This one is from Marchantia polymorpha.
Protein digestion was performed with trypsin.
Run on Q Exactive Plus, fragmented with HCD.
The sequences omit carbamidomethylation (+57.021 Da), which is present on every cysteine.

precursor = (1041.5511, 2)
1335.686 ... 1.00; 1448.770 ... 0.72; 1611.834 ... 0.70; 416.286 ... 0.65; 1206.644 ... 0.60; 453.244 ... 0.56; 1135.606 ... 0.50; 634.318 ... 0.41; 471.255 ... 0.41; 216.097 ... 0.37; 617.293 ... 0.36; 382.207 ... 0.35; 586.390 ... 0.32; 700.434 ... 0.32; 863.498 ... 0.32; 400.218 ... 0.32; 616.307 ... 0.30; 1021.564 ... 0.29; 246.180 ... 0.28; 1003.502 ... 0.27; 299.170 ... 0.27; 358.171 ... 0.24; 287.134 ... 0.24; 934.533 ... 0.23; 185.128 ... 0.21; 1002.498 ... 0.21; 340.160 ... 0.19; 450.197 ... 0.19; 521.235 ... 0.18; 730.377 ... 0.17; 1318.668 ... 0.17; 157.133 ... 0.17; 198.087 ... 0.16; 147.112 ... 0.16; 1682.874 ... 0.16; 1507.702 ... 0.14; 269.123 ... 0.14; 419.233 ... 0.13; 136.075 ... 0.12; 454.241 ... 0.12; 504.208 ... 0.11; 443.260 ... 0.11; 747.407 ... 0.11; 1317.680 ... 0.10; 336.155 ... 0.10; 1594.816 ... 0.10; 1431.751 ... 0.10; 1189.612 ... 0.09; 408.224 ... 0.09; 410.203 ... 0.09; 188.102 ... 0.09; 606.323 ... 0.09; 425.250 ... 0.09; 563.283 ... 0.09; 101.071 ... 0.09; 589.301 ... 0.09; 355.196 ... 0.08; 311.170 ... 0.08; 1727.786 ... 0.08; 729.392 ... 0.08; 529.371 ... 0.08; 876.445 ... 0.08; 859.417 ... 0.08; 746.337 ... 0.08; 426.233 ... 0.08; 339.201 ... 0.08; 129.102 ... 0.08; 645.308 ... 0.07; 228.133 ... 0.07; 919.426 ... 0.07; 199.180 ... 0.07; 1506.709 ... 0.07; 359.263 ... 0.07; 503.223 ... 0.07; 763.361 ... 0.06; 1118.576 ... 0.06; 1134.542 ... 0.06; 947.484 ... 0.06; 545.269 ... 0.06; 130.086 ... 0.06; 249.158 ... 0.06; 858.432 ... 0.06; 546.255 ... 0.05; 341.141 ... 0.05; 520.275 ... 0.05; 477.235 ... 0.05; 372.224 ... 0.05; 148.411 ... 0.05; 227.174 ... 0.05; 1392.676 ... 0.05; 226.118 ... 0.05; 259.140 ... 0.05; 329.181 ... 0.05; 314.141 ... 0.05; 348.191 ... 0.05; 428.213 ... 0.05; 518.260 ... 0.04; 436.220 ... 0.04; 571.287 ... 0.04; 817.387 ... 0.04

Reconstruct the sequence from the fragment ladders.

The 2+ precursor ion, m/z 1041.5511, has neutral mass 2081.088 Da.

y ions: C-terminus first, starting mass water plus a proton (19.018):
y1 147.112: +128.094 = K
y2 246.180: +99.068 = V
y3 359.263: +113.083 = L/I
y4 416.286: +57.023 = G
y5 529.371: +113.085 = L/I
y6 586.390: +57.019 = G
y7 700.434: +114.044 = N
y8 863.498: +163.064 = Y
y9 934.533: +71.035 = A
y10 1021.564: +87.031 = S
y11 1135.606: +114.042 = N
y12 1206.644: +71.038 = A
y13 1335.686: +129.042 = E
y14 1448.770: +113.084 = L/I
y15 1611.834: +163.064 = Y
y16 1682.874: +71.040 = A
Remainder from the last y ion to MH+: 399.22 = a stretch that the mass alone does not identify

With a proton (1.007) as the starting point, the b ladder from the N-terminus reads:
b2 185.128: +184.121 = perhaps A + L/I (order unknown)
b3 299.170: +114.042 = N
b4 400.218: +101.048 = T
b5 471.255: +71.037 = A
b6 634.318: +163.063 = Y
b7 747.407: +113.089 = L/I
b8 876.445: +129.038 = E
b9 947.484: +71.039 = A

Sequence with mass gaps: [gap 184.121]NTAYLEANSAYNGLGLVK. L = Leu or Ile.

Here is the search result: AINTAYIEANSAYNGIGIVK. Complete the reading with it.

184.121 = AI (calculated 184.121)
Total: 2081.079 Da calculated, 2081.088 Da from the precursor.

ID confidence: 0.99
What each peak is: y13 = 1335.686 | y14 = 1448.770 | y15 = 1611.834 | y4 = 416.286 | y12 = 1206.644 | b5-H2O = 453.244 | y11 = 1135.606 | b6 = 634.318 | b5 = 471.255 | int NT = 216.097 | b6-NH3 = 617.293 | b4-H2O = 382.207 | y6 = 586.390 | y7 = 700.434 | y8 = 863.498 | b4 = 400.218 | b6-H2O = 616.307 | y10 = 1021.564 | y2 = 246.180 | b3 = 299.170 | int NTA = 287.134 | y9 = 934.533 | b2 = 185.128 | int NTAY = 450.197 | b7-NH3 = 730.377 | y13-NH3 = 1318.668 | a2 = 157.133 | int NT-H2O = 198.087 | y1 = 147.112 | y16 = 1682.874 | int NTA-H2O = 269.123 | imm. Y = 136.075 | a5 = 443.260 | b7 = 747.407 | y13-H2O = 1317.680 | int TAY = 336.155 | y15-NH3 = 1594.816 | y14-NH3 = 1431.751 | y12-NH3 = 1189.612 | int NT-CO = 188.102 | a6 = 606.323 | int INT-H2O = 311.170 | b7-H2O = 729.392 | y5 = 529.371 | b8 = 876.445 | b8-NH3 = 859.417 | y1-H2O = 129.102 | int IN = 228.133 | y3 = 359.263 | y11-NH3 = 1118.576 | b9 = 947.484 | y1-NH3 = 130.086 | b8-H2O = 858.432 | int AYIE = 477.235 | a4 = 372.224 | int INT = 329.181 | int AYI = 348.191 | int IEAN = 428.213